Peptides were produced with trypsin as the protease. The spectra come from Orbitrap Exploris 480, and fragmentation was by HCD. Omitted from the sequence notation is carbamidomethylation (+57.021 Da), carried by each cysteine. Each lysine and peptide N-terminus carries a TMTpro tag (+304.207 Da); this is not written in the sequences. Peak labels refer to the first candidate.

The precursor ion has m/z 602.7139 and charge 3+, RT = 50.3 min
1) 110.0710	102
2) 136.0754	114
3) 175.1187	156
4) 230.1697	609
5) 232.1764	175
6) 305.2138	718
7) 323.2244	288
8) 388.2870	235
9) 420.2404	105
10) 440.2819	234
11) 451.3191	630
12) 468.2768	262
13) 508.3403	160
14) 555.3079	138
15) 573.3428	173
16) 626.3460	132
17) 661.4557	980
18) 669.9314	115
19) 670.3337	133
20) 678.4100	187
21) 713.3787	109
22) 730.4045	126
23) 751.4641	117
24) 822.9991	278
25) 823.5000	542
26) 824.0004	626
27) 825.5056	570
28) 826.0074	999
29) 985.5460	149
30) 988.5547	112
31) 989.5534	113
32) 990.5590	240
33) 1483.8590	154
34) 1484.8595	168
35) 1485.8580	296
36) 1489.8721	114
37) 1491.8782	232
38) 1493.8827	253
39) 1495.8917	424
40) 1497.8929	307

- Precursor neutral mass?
  1805.120 Da. Working: subtract the proton mass 1.00728 from the m/z, then multiply by 3.

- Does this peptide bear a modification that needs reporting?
  Nope.

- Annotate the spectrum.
  451.3191 (y1+ +K), 661.4557 (y3+ +PL), 669.9314 (y7++), 468.2768 (b1+ +Y), 555.3079 (b2+ +S), 626.3460 (b3+ +A), 713.3787 (b4+ +S), 573.3428 (b5++ +K), 678.4100 (b7++ +PL), 440.2819 (a1+), 136.0754 (imm. Y), 305.2138 (cleaved tag)

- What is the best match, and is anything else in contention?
  * YSASKPLK: 0.99

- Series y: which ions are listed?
  y1, y3 and y7.

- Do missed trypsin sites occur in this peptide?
  The peptide contains none.

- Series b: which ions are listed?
  b1, b2, b3, b4, b5 and b7.

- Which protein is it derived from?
  Adenosylhomocysteinase (AHCY, P23526), residues 39 to 46.